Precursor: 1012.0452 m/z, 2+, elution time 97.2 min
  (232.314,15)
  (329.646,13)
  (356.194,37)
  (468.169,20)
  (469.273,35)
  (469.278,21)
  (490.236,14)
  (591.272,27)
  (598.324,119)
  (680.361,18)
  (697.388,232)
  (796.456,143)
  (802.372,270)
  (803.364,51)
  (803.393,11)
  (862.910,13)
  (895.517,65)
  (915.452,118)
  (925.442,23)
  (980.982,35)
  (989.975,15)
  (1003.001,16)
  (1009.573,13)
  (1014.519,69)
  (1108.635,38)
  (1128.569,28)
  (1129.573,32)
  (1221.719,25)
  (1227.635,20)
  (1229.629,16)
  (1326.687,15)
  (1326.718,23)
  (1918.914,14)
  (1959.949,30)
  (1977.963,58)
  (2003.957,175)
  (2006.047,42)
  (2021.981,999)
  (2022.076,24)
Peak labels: y5 (591.272) | y7 +PN (802.372) | y8 +I (915.452) | y9 +V (1014.519) | y10 +N (1128.569) | y11 +V (1227.635) | y12 +V (1326.687) | b3 +[Carbamidomethyl]-ANI (356.194) | b4 +L (469.278) | b5 +E (598.324) | b6 +V (697.388) | b7 +V (796.456) | b8 +V (895.517) | b9 +N (1009.573) | b10 +V (1108.635) | b11 +I (1221.719) | b6-NH3 (680.361) | y10 isotope (1129.573)
Proposed sequence: [Carbamidomethyl]-ANILEVVVNVIPNTEGER - 75%
Observed mass: 2022.076 Da

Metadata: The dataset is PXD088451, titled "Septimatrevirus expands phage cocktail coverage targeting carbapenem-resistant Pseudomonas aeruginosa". Cleaved with trypsin. The measurements were made on timsTOF HT.